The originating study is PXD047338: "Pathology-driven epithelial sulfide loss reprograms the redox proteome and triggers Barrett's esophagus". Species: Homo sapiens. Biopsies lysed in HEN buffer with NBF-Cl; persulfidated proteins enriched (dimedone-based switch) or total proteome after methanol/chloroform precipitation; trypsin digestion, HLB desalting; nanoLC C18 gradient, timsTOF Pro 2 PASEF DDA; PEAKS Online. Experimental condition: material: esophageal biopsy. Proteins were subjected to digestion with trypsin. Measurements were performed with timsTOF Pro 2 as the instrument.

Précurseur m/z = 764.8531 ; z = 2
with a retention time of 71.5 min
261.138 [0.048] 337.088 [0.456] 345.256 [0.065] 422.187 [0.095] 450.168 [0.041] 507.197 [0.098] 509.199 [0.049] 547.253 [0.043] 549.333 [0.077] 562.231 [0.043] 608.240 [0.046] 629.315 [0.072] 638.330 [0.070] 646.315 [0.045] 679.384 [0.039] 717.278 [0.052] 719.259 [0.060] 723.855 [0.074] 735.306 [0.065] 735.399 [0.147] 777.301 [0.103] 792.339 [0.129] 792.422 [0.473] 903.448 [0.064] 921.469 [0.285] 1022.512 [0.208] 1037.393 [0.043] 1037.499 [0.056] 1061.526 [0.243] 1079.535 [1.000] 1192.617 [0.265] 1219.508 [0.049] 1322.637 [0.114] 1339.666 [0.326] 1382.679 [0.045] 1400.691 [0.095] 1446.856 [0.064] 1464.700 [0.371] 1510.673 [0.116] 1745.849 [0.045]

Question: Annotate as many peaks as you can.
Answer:
| m/z | ion |
|---|---|
| 345.256 | y(3) |
| 549.333 | y(5) |
| 735.399 | y(7) |
| 792.422 | y(8) |
| 921.469 | y(9) |
| 1022.512 | y(10) |
| 1079.535 | y(11) |
| 1192.617 | y(12) |
| 1339.666 | y(13) |
| 337.088 | b(2) |
| 450.168 | b(3) |
| 507.197 | b(4) |
| 608.240 | b(5) |
| 1037.393 | b(10) |
| 903.448 | y(9)-H2O |
| 1061.526 | y(11)-H2O |
| 1322.637 | y(13)-NH3 |

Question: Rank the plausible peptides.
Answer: [Acetyl]-M[Oxidation]M[Oxidation]LGTEGGEGFVVK, probability 99%

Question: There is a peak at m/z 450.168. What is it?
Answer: Peak at m/z 450.168, assigned b(3): the first 3 residues (MML), charge 1+.